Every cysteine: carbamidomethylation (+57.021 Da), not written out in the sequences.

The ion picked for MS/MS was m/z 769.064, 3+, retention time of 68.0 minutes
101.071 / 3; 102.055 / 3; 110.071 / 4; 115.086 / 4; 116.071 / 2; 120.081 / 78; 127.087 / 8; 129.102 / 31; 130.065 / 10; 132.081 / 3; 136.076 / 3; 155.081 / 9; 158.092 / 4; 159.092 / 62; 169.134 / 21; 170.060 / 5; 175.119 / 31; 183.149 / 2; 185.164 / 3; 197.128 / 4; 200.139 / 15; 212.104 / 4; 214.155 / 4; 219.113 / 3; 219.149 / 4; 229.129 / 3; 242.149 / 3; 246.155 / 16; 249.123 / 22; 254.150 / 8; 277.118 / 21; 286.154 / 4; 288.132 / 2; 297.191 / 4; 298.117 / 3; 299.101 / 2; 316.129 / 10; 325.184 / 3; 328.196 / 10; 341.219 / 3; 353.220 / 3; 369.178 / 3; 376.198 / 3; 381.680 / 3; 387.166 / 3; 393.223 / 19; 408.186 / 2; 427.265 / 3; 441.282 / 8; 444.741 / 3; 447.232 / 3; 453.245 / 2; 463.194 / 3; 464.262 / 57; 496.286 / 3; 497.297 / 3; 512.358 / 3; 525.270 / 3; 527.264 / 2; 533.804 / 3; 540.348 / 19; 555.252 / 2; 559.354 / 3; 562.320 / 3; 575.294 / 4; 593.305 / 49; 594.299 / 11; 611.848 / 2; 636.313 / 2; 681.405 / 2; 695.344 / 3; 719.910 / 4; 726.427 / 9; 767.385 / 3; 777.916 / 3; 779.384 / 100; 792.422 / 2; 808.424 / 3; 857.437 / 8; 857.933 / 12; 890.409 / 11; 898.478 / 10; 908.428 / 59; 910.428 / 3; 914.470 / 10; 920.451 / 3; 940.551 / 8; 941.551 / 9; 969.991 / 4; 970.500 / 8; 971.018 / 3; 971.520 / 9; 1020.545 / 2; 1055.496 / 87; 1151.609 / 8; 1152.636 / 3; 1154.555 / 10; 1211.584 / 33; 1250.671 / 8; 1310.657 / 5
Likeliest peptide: AKQIVWN[+0.9840]GPVGVFEWEAFAR (0.98)
Chemical formula: C110H157N27O28
Theoretical neutral mass: 2304.1691 Da
Share of listed intensity explained: 79%
Bond coverage: 17 of 19
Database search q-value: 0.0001
Species: Homo sapiens
Residues the ladder does not order: A1-K2, N7-G8
Annotated peaks: 101.07 is immonium Q, 102.06 is immonium E, 120.08 is immonium F, 127.09 is int(GP-CO), 155.08 is int(GP), 158.09 is y1-NH3, 159.09 is immonium W, 169.13 is int(PV-CO), 175.12 is y1, 197.13 is int(PV), 200.14 is b2, 214.16 is int(QI-CO), 219.11 is int(AF), 229.13 is y2-NH3, 242.15 is int(QI), 246.16 is y2, 249.12 is int(FE-CO), 254.15 is int(GPV), 277.12 is int(FE), 286.15 is int(VW), 288.13 is int(EW-CO), 298.12 is int(EW-H2O), 316.13 is int(EW), 328.20 is b3, 341.22 is int(QIV), 353.22 is int(PVGV), 369.18 is int(N[+0.9840]GPV), 376.20 is y3-NH3, 381.68 is y6-NH3++, 387.17 is int(WEA), 393.22 is y3, 441.28 is b4, 447.23 is y4-NH3, 463.19 is int(FEW), 464.26 is y4, 512.36 is a5, 540.35 is b5, 575.29 is y5-H2O, 593.31 is y5, 695.34 is y12-H2O++, 726.43 is b6, 779.38 is y6, 890.41 is y7-H2O, 898.48 is b8, 908.43 is y7, 1055.50 is y8, 1151.61 is b11, 1154.56 is y9, 1211.58 is y10, 1250.67 is b12, 1310.66 is y11

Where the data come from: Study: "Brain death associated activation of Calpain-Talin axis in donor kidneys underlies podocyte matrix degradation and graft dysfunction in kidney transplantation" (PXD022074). Organism(s): Homo sapiens. Sample details: run type: fraction series; material: kidney cortex biopsy, pooled; fraction: gel slice 14. Proteolysis: trypsin. Note that the instrument was Q Exactive HF.